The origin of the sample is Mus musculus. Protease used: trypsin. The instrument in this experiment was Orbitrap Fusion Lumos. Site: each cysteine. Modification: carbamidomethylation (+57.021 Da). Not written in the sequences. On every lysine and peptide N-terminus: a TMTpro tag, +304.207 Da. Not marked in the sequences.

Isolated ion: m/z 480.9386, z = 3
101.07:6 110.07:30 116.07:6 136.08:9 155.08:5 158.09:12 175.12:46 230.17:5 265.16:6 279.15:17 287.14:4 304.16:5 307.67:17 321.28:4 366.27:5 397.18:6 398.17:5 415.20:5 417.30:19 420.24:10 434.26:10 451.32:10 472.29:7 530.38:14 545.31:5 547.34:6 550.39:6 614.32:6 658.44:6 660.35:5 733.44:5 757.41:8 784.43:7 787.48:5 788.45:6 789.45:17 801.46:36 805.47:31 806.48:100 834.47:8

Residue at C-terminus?
R, that is, arginine.

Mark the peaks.
175.12: y1
472.29: y4
660.35: y6
757.41: y7
434.26: b1
547.34: b2
158.09: y1-NH3
110.07: Imm-H

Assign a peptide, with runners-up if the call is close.
ELHPGMPTVR (0.99)

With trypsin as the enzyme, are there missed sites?
None.

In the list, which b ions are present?
b1 and b2.

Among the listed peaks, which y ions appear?
y1, y4, y6 and y7.